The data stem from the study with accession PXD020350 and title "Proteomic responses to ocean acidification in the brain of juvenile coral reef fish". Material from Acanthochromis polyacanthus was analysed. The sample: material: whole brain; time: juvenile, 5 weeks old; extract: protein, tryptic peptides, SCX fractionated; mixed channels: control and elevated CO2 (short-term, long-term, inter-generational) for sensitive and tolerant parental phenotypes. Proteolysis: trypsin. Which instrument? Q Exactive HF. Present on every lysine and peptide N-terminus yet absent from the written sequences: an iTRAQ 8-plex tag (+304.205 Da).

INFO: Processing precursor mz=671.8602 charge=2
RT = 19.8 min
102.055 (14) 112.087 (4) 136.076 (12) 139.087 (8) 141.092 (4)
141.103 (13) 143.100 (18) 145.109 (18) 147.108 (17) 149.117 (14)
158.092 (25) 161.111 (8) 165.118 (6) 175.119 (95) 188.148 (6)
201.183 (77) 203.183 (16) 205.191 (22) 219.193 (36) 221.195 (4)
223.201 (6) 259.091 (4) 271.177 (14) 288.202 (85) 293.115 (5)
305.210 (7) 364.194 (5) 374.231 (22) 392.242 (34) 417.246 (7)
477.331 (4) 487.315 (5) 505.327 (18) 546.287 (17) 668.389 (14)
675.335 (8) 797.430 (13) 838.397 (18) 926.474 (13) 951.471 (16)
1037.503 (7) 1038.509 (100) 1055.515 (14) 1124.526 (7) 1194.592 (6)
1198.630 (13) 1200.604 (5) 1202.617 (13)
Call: SIYEEELR (prob. 99%)
Modifications: only the fixed ones | Formula: C52[13C]7H95N14[15N]O20 | Theoretical neutral mass: 1341.7083 Da | Mass error: -1.8 ppm | Cleavages seen: 7 of 7 | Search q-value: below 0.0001 | Neutral mass: 1341.706 Da | Order taken from the database: none
Ion assignments:
175.12: y1
288.20: y2
417.25: y3
546.29: y4
675.34: y5
838.40: y6
951.47: y7
392.24: b1
505.33: b2
668.39: b3
797.43: b4
926.47: b5
1055.52: b6
158.09: y1-17
271.18: y2-17
487.32: b2-18
1037.50: b6-18
477.33: a2
259.09: int. EE
293.12: int. YE
102.06: imm. E
112.09: imm. R-17
136.08: imm. Y
305.21: cleaved tag